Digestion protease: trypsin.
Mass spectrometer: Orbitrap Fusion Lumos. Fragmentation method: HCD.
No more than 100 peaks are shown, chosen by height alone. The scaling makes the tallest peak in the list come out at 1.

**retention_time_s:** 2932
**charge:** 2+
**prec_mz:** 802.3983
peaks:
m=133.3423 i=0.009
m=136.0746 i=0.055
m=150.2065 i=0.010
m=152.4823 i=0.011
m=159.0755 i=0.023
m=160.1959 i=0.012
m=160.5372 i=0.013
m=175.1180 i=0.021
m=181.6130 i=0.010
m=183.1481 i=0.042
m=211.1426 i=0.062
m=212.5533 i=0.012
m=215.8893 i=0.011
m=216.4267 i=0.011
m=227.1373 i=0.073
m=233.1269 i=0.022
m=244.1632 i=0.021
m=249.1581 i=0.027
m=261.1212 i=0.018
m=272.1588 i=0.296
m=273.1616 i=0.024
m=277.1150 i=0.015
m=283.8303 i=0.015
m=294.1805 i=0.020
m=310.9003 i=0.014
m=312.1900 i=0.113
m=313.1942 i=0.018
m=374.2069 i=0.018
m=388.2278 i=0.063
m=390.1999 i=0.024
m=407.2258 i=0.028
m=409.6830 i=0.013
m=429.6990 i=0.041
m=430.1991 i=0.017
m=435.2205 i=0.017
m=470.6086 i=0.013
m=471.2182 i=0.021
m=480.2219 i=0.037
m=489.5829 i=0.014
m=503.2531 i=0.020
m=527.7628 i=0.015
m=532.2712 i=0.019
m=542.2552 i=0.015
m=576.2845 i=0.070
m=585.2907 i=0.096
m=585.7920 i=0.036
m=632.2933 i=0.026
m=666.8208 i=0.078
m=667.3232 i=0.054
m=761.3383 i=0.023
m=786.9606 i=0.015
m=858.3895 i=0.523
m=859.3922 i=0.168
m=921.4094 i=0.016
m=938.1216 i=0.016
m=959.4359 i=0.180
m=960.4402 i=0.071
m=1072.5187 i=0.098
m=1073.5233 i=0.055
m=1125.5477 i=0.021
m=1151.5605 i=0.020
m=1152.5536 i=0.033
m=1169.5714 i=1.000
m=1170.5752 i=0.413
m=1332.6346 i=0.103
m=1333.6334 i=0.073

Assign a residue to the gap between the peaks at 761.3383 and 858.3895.
Observed 97.0512, residue mass 97.0528, matched to proline (P).

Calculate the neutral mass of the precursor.
1602.782 Da = 2 × (m/z − 1.00728).

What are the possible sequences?
SAIYPLTPEQ[Deamidated]DAAAR (confidence 0.99)

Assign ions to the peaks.
175.1180,y1
388.2278,y4
503.2531,y5
632.2933,y6
761.3383,y7
858.3895,y8
429.6990,y8 2+
959.4359,y9
480.2219,y9 2+
1072.5187,y10
1169.5714,y11
585.2907,y11 2+
1332.6346,y12
666.8208,y12 2+
159.0755,b2
272.1588,b3
435.2205,b4
532.2712,b5
471.2182,y9-H2O 2+
527.7628,y10-H2O 2+
1151.5605,y11-H2O
1152.5536,y11-NH3
576.2845,y11-H2O 2+
244.1632,a3
407.2258,a4
183.1481,internal PL-CO
211.1426,internal PL
233.1269,internal YP-CO
261.1212,internal YP
294.1805,internal PLT-H2O
312.1900,internal PLT
374.2069,internal IYP
667.3232,internal PLTPEQ[Deamidated]
136.0746,Y immonium
273.1616,b3 isotope
313.1942,internal PLT isotope
430.1991,y8 2+ isotope
585.7920,y11 2+ isotope
859.3922,y8 isotope
960.4402,y9 isotope
1073.5233,y10 isotope
1170.5752,y11 isotope
1333.6334,y12 isotope

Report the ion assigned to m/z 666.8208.
m/z 666.8208, ion y12 2+, the last 12 residues (YPLTPEQDAAAR), charge 2+.

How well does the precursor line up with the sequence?
Using the theoretical m/z of 802.4018, one obtains an error of -4.3 ppm.

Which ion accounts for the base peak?
m/z 1169.5714 is due to y11, that is, the last 11 residues (PLTPEQDAAAR), charge 1+.

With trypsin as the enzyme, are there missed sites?
Zero.